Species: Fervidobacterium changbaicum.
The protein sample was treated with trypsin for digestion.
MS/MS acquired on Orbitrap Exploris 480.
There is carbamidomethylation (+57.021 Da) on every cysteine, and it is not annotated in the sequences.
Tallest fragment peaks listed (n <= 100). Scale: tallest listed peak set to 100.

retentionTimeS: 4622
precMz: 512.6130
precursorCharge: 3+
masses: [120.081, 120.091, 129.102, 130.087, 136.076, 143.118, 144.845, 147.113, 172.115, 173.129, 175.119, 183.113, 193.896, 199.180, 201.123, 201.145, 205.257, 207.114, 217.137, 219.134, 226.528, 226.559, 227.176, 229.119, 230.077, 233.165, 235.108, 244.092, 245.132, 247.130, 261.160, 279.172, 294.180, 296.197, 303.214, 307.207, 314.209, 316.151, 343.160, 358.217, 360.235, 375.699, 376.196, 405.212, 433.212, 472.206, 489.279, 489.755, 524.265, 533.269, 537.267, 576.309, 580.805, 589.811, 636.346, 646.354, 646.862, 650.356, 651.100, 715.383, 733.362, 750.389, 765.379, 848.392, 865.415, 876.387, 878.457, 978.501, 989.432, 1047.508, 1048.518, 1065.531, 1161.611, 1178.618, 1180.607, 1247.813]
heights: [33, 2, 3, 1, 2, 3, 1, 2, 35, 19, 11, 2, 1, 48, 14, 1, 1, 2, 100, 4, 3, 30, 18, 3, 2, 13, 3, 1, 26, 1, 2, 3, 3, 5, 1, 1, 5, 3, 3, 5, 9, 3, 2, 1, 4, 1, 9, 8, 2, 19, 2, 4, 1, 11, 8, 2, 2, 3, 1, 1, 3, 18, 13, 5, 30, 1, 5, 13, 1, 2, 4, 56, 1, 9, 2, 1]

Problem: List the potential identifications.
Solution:
1. MIIISLDNFEGKR - 0.99

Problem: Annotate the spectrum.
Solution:
120.08,imm(F)
173.13,int. IS-CO
175.12,y1
183.11,int. IS-H2O
199.18,int. II-CO
201.12,int. IS
217.14,a2
227.18,int. II
229.12,int. LD
230.08,int. DN
245.13,b2
296.20,int. IIS-H2O
303.21,y2
314.21,int. IIS
316.15,int. SLD
343.16,int. LDN
358.22,b3
360.24,y3
375.70,y6(2+)
433.21,y7(2+)
489.28,y4
489.76,y8(2+)
524.27,y9-H2O(2+)
533.27,y9(2+)
580.81,y10-H2O(2+)
589.81,y10(2+)
636.35,y5
646.35,y11(2+)
646.86,y11(2+)+i
733.36,y6-NH3
750.39,y6
848.39,y7-NH3
865.42,y7
978.50,y8
1065.53,y9
1178.62,y10

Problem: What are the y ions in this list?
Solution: y1, y2, y3, y4, y5, y6, y7, y8, y9, y10 and y11.

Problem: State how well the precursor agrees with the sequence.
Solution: The calculated m/z equals 512.6132; accordingly, the error equals -0.4 ppm.

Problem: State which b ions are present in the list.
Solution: b2 and b3.

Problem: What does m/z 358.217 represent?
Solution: The ion observed at m/z 358.217 is b3. It represents the first 3 residues (MII), charge 1+.